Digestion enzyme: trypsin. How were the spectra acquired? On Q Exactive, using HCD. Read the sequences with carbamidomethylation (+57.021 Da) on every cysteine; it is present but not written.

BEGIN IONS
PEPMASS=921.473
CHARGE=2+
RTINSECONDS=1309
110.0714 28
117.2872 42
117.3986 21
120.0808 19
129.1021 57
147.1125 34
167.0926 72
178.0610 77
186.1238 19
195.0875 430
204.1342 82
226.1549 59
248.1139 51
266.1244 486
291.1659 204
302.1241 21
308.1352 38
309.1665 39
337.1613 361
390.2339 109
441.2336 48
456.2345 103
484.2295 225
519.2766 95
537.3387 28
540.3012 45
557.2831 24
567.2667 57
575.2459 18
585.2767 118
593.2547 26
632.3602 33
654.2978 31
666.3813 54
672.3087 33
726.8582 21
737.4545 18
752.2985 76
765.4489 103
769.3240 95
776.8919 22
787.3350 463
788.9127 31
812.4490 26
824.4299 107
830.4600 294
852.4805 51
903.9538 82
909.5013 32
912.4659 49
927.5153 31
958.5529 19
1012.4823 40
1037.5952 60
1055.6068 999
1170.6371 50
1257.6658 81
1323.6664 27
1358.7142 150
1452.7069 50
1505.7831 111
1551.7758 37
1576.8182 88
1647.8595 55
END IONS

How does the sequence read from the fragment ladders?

Given a precursor m/z of 921.473 and a charge of 2+, the neutral mass equals 1840.931 Da.

y ions in order from the C-terminus, measured from water plus a proton (19.018):
y1 147.1125: +128.0947 = K
y2 204.1342: +57.0217 = G
y3 291.1659: +87.0317 = S
y4 390.2339: +99.0680 = V
y5 519.2766: +129.0427 = E
y6 632.3602: +113.0836 = L/I
y8 830.4600: +198.0998 = perhaps P + T (order unknown)
y9 958.5529: +128.0929 = K
y10 1055.6068: +97.0539 = P
y11 1170.6371: +115.0303 = D
y12 1257.6658: +87.0287 = S
y13 1358.7142: +101.0484 = T
y14 1505.7831: +147.0689 = F
y15 1576.8182: +71.0351 = A
y16 1647.8595: +71.0413 = A
From the last y ion to the intact peptide (MH+): 194.08 = perhaps G + H (order unknown)

b series (read from the N-terminus; start 1.007, a proton):
b2 195.0875: +194.0802 = perhaps G + H (order unknown)
b3 266.1244: +71.0369 = A
b4 337.1613: +71.0369 = A
b5 484.2295: +147.0682 = F
b6 585.2767: +101.0472 = T
b7 672.3087: +87.0320 = S
b8 787.3350: +115.0263 = D
b10 1012.4823: +225.1473 = perhaps K + P (order unknown)
b? 1323.6664: +311.1841 = a gap that this step does not resolve
b? 1452.7069: +129.0405 = E
b? 1551.7758: +99.0689 = V
From the last b ion to the whole peptide (MH+ - H2O): 272.15 = a gap that this step does not resolve

Together the steps give [194.0802 Da]AAFTSDPK[198.0998 Da]LEVSGK, with each open stretch written as its mass. Each L may be isoleucine.

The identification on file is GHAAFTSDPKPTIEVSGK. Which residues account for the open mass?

- GH: calculated 194.080, observed 194.0802
- PT: calculated 198.100, observed 198.0998
Peptide mass: 1840.932 Da (calculated).

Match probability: 0.99
Fragment annotation: 110.0714 -> imm. H | 120.0808 -> imm. F | 129.1021 -> y1-H2O+ | 147.1125 -> y1+ | 167.0926 -> a2+ | 186.1238 -> y2-H2O+ | 195.0875 -> b2+ | 204.1342 -> y2+ | 226.1549 -> int PK | 248.1139 -> b3-H2O+ | 266.1244 -> b3+ | 291.1659 -> y3+ | 309.1665 -> a4+ | 337.1613 -> b4+ | 390.2339 -> y4+ | 441.2336 -> int PTIE | 456.2345 -> a5+ | 484.2295 -> b5+ | 519.2766 -> y5+ | 537.3387 -> int PKPTI | 540.3012 -> int PTIEV | 557.2831 -> a6+ | 567.2667 -> b6-H2O+ | 585.2767 -> b6+ | 632.3602 -> y6+ | 654.2978 -> b7-H2O+ | 666.3813 -> int PKPTIE | 672.3087 -> b7+ | 726.8582 -> b14++ | 769.3240 -> b8-H2O+ | 787.3350 -> b8+ | 788.9127 -> y15++ | 812.4490 -> y8-H2O+ | 824.4299 -> y16++ | 830.4600 -> y8+ | 912.4659 -> precursor-H2O++ | 958.5529 -> y9+ | 1012.4823 -> b10+ | 1037.5952 -> y10-H2O+ | 1055.6068 -> y10+ | 1170.6371 -> y11+ | 1257.6658 -> y12+ | 1323.6664 -> b13+ | 1358.7142 -> y13+ | 1452.7069 -> b14+ | 1505.7831 -> y14+ | 1551.7758 -> b15+ | 1576.8182 -> y15+ | 1647.8595 -> y16+